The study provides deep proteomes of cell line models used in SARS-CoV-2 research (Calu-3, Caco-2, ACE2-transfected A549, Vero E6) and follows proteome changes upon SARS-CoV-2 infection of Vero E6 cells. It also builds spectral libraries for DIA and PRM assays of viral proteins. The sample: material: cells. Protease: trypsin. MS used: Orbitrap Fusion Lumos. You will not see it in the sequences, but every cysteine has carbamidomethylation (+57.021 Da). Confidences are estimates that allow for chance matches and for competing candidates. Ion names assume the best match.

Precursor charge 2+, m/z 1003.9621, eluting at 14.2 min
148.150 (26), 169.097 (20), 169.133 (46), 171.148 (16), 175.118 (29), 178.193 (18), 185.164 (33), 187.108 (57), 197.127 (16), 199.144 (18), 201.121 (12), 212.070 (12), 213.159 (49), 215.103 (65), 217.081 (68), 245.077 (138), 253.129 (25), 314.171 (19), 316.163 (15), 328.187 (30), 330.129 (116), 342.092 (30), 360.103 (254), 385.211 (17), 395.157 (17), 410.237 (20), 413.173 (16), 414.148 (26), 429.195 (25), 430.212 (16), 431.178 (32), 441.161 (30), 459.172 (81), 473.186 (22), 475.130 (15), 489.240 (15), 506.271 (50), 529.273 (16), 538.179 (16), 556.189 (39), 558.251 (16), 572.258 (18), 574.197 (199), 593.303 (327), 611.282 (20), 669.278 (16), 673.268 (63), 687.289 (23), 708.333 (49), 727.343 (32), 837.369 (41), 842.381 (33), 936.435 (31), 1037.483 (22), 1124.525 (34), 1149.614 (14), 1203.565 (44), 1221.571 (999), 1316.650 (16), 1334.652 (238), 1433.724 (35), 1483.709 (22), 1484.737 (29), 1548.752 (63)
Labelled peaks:
175.118: y1+ +R
506.271: y4+ +PFS
593.303: y5+ +S
708.333: y6+ +D
837.369: y7+ +E
936.435: y8+ +V
1037.483: y9+ +T
1124.525: y10+ +S
1221.571: y11+ +P
1334.652: y12+ +L
1433.724: y13+ +V
1548.752: y14+ +D
245.077: b2+ +DE
360.103: b3+ +D
459.172: b4+ +V
574.197: b5+ +D
673.268: b6+ +V
489.240: y4-NH3+
1203.565: y11-H2O+
1316.650: y12-H2O+
342.092: b3-H2O+
441.161: b4-H2O+
556.189: b5-H2O+
217.081: a2+
431.178: a4+
185.164: internal VL-CO
187.108: internal DV-CO
201.121: internal TV
213.159: internal VL
215.103: internal DV
314.171: internal VDV
328.187: internal DVL
330.129: internal DVD
429.195: internal DVDV
Call: DEDVDVLPSTVEDSPFSR
Estimated confidence: 99%
Competing matches: nothing close
Modifications: none
Calculated mass: 2005.9116 Da
Precursor error: -1.0 ppm
Share of listed intensity explained: 84%
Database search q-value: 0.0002
Order not shown by the fragments: D1-E2, P15-S17